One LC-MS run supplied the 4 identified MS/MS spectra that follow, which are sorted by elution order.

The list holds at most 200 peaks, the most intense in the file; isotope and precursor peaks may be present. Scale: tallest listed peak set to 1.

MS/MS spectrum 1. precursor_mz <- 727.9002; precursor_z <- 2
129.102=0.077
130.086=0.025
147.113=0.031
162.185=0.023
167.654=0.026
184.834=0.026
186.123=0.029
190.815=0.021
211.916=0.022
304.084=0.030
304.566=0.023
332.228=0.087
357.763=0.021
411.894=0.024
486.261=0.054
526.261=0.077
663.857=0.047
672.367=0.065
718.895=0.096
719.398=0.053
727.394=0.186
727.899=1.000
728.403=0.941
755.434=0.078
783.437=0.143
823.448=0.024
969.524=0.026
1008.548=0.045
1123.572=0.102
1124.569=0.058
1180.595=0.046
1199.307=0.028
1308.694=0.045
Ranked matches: {"SRELPSLPQDGKK": "99%"}
Calculated mass: 1453.7889 Da | Mass error: -2.1 ppm | Residues the ladder does not order: S1-L4, P5-L7, P8-Q9
Annotation: precursor^2+ at 727.899; precursor^2+ isotope at 728.403; b7 at 783.437; b10 at 1123.572; precursor-H2O^2+ at 718.895; y3 at 332.228; internal PQDGK at 526.261; y1-H2O at 129.102; y6 at 672.367; b10 isotope at 1124.569; b4 at 486.261; precursor-H2O^2+ isotope at 719.398; b11 at 1180.595; b12 at 1308.694; b9 at 1008.548; y1 at 147.113; internal GK at 186.123; y9 at 969.524; y1-NH3 at 130.086

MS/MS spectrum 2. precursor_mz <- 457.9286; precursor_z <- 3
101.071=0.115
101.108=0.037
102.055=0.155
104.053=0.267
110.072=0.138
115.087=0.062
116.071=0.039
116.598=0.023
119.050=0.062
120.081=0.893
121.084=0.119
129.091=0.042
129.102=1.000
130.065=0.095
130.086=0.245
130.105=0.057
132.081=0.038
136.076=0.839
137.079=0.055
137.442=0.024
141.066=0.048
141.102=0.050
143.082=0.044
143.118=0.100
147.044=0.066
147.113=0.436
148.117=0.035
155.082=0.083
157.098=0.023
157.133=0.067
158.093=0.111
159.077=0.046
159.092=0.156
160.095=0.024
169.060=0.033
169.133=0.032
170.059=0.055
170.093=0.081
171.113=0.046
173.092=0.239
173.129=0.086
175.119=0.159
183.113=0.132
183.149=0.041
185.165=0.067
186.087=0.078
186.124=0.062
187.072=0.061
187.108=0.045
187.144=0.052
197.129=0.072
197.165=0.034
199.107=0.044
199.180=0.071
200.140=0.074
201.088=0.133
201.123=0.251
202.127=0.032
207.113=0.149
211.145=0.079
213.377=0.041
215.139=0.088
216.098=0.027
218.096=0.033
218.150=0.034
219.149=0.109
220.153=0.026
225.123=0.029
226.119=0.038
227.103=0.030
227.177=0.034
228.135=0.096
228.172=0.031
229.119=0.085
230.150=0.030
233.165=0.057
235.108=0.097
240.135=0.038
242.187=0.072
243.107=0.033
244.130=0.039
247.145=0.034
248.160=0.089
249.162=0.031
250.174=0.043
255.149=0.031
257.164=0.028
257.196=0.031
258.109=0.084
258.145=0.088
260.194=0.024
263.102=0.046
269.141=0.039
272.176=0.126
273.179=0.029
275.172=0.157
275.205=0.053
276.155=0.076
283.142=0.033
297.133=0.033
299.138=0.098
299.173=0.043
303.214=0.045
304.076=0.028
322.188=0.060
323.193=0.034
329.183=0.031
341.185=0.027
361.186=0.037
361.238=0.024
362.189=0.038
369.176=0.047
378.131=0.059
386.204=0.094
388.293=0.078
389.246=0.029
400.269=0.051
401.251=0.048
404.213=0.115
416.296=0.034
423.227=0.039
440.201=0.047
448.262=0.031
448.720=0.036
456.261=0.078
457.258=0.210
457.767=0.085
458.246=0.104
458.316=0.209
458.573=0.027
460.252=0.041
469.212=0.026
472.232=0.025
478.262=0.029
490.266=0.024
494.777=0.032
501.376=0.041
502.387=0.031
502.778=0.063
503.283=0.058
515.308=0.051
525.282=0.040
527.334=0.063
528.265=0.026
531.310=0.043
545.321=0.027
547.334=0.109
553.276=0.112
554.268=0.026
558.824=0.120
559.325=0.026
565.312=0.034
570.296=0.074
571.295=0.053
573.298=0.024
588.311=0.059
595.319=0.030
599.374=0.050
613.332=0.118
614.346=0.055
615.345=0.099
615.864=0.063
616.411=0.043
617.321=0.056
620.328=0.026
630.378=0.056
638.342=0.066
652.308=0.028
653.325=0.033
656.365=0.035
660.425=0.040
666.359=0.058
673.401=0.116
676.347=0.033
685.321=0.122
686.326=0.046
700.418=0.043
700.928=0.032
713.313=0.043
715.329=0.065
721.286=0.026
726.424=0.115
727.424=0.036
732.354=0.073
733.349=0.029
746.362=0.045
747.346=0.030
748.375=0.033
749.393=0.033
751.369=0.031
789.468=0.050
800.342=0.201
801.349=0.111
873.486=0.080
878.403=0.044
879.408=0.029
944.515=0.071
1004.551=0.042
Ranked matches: {"VKWILDNVEGAK": "90%"}
Calculated mass: 1370.7558 Da | Mass error: +5.9 ppm | Residues the ladder does not order: V1-K2, W3-I4, N7-V8
Annotation: y1-H2O at 129.102; y1 at 147.113; y2-NH3 at 201.123; y1-NH3 at 130.086; y3 at 275.172; Imm-W at 159.092; Imm-E at 102.055; b11^2+ at 613.332; y4 at 404.213; y4-H2O at 386.204; y3-NH3 at 258.145; b2-NH3 at 211.145; y2-H2O at 200.140; y7 at 732.354; y7-NH3 at 715.329; b4 at 527.334; y1-H2O isotope at 130.105; y6 at 617.321; y8^2+ at 423.227; Imm-K at 101.108; y1 isotope at 148.117; y2 at 218.150; y2-NH3 isotope at 202.127; b2 at 228.172; Imm-W isotope at 160.095

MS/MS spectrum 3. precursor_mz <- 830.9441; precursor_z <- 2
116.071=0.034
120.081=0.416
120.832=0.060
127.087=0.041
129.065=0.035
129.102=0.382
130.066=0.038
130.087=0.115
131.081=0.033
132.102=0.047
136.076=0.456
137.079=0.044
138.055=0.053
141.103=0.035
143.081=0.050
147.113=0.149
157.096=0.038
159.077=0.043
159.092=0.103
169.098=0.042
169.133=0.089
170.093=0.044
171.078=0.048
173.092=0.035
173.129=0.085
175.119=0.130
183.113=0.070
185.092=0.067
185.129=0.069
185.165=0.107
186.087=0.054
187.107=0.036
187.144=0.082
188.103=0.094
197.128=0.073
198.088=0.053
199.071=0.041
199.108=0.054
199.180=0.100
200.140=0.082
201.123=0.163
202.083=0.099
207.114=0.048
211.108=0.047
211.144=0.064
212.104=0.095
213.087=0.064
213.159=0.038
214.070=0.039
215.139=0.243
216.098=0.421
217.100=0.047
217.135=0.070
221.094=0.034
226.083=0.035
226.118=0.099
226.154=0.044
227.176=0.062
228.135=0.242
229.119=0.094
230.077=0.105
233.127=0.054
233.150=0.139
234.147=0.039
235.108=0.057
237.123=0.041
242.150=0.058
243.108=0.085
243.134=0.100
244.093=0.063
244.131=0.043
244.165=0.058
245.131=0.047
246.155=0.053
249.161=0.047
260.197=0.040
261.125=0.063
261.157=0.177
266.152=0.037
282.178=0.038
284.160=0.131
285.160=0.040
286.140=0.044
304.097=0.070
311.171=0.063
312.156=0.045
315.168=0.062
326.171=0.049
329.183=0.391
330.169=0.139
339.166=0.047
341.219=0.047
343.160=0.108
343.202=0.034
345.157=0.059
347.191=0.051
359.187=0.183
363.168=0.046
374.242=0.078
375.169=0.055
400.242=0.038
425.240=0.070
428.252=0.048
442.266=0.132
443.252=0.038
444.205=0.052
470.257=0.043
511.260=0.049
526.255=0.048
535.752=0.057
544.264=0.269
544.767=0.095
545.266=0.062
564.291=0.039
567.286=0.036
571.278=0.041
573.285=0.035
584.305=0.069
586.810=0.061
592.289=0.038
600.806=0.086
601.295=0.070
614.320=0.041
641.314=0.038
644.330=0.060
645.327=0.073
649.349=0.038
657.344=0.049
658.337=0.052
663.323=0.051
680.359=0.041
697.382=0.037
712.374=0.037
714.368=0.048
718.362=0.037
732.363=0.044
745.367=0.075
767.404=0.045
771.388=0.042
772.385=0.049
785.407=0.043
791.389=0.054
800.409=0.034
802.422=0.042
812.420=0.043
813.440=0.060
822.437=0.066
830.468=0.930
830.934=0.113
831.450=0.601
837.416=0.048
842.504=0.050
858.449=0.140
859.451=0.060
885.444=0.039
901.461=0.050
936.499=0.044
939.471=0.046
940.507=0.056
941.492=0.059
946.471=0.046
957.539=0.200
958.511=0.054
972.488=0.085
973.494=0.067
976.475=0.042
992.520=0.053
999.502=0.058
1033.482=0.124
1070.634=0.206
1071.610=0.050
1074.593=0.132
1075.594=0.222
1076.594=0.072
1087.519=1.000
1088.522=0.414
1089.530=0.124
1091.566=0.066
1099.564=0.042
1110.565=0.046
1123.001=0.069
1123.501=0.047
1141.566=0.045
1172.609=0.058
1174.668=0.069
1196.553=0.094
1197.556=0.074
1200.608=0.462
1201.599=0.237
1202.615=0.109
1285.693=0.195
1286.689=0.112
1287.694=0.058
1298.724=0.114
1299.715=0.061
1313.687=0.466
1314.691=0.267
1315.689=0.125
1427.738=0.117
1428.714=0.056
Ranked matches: {"FSQDLIDLQNIINK": "90%"}
Calculated mass: 1659.8832 Da | Mass error: -5.7 ppm | Residues the ladder does not order: F1-S2, D4-L5, L8-I11
Annotation: Imm-F at 120.081; y1-H2O at 129.102; y9 at 1070.634; y8 at 957.539; y2 at 261.157; y1 at 147.113; y1-NH3 at 130.087; y11 at 1298.724; y3 at 374.242; precursor-NH3^2+ at 822.437; b3-H2O at 345.157; b2 at 235.108; y8-NH3 at 940.507; y7 at 842.504; a2 at 207.114; b3 at 363.168; y2-NH3 at 244.131

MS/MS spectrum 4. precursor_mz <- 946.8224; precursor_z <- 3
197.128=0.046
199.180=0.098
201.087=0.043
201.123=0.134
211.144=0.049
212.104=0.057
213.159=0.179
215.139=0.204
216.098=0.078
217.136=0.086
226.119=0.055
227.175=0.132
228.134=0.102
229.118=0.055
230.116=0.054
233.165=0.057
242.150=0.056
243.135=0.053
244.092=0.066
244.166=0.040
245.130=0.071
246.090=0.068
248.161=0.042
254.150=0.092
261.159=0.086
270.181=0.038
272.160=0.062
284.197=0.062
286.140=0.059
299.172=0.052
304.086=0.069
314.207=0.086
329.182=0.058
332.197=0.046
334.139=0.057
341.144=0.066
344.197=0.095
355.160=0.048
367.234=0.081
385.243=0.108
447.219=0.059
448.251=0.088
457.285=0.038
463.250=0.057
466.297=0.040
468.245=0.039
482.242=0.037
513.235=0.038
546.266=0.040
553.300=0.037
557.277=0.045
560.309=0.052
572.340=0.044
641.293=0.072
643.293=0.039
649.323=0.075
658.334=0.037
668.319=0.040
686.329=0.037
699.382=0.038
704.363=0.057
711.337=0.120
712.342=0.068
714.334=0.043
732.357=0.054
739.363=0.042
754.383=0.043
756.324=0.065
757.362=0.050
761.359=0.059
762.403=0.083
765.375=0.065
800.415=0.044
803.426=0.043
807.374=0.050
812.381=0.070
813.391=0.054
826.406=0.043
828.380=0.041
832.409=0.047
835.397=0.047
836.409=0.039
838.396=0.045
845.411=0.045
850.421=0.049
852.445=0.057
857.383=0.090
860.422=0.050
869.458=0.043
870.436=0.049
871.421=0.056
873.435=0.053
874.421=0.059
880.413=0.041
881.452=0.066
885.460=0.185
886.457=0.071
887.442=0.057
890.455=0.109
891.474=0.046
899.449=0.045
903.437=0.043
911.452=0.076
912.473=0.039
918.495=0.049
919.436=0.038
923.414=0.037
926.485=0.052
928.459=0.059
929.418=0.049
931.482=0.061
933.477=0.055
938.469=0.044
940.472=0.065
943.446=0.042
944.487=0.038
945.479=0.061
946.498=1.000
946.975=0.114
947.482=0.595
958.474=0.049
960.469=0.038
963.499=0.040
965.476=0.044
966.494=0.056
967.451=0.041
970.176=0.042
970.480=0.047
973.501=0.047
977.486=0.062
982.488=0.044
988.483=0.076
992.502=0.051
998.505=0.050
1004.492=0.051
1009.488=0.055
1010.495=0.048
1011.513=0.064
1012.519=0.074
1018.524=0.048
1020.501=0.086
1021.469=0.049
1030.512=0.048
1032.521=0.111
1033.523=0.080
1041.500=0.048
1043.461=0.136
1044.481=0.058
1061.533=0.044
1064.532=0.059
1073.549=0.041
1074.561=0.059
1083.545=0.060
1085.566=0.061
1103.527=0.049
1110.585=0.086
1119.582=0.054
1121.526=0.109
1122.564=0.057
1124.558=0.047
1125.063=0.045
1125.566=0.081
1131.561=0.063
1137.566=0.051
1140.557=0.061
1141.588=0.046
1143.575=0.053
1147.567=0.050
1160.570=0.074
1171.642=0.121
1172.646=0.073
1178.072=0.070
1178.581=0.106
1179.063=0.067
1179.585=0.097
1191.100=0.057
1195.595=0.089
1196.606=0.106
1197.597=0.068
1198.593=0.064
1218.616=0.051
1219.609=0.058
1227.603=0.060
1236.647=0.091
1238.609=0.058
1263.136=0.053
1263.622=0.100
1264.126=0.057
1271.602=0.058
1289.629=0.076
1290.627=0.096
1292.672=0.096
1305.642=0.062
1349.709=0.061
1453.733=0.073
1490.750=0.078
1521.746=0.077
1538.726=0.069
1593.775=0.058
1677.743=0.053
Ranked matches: {"TIVAVLDSGIDLNHEDLDGVLWTNTK": "90%"}
Calculated mass: 2837.4447 Da | Mass error: +0.2 ppm | Residues the ladder does not order: T1-I2, D7-S8, G9-D18, G19-V20, T23-N24, T25-K26
Annotation: b2 at 215.139; y20^2+ at 1121.526; b4 at 385.243; y21^2+ isotope at 1178.581; y3-H2O at 344.197; b3 at 314.207; y18^2+ at 1020.501; y6 at 762.403; b4-H2O at 367.234; y5 at 649.323; y14-H2O^2+ at 812.381; y21^2+ at 1178.072; y18-H2O^2+ at 1011.513; y22^2+ at 1227.603; y4 at 463.250; y23^2+ at 1263.136; y22-H2O^2+ at 1218.616; y8 at 918.495; b20-NH3^2+ at 1030.512; b2-H2O at 197.128; b16-NH3^2+ at 838.396; y2 at 248.161; b5-H2O at 466.297

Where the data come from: This one is from Maribacter sp. MAR_2009_72. Sample details: strain: MAR_2009_72 (DSM 29384); material: cells; medium: HaHa_100V with 0.3 g/L casamino acids; treatment: galactose; dose: 2 g/L; time: harvest at OD600 0.25. Digested with trypsin. Acquisition details: instrument Q Exactive HF, fragmentation HCD.